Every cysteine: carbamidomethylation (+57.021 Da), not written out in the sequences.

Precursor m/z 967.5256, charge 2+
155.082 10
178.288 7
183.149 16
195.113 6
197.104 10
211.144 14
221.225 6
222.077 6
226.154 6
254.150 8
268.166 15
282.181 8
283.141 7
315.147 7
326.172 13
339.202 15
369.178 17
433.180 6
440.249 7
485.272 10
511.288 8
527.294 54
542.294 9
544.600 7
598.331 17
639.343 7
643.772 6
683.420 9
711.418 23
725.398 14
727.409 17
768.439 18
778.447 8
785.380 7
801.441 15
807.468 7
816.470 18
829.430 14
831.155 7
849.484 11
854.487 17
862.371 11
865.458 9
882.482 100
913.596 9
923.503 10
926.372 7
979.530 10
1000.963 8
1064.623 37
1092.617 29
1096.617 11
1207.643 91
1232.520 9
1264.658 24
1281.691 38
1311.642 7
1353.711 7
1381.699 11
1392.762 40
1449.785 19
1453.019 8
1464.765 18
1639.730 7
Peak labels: 485.272 is y5, 542.294 is y6 +G, 727.409 is y8 +GK, 527.294 is b5, 598.331 is b6 +A, 711.418 is b7 +L, 768.439 is b8 +G, 882.482 is b9 +N, 979.530 is b10 +P, 1092.617 is b11 +I, 1207.643 is b12 +D, 1264.658 is b13 +G, 1392.762 is b14 +K, 1449.785 is b15 +G, 725.398 is b15^2+, 197.104 is b2-NH3, 865.458 is b9-NH3, 683.420 is a7, 854.487 is a9, 1064.623 is a11, 155.082 is internal GP, 183.149 is internal PI-CO, 211.144 is internal PI, 268.166 is internal GPI, 282.181 is internal PIA, 326.172 is internal PID, 339.202 is internal GPIA, 511.288 is internal PIDGK
Putative IDs:
* GRVVDALGNPIDGKGPIANA, probability 0.99
Precursor mass error: -0.8 ppm
Share of listed intensity explained: 65%
Bond coverage: 11 of 19
Protein match: ATP synthase subunit alpha, mitochondrial (atp-1, Q9XXK1)
Position in protein: 133-152
Measured neutral mass: 1933.037 Da
Specificity: one end was not made by the enzyme

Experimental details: Taxonomy: Caenorhabditis elegans. Recorded for this sample: strain: syp-4::ha(ie29); gfp::cosa-1(meIs8); genotype: HA-tagged SYP-4, GFP-tagged COSA-1; material: meiotic nuclei from germline; time: young adult (48 hours after L1); medium: peptone-enriched nematode growth medium with E. coli OP50; treatment: bait: anti-HA antibody (SYP-4::HA); extract: anti-HA immunoprecipitation, in-gel digestion. The protease here was chymotrypsin.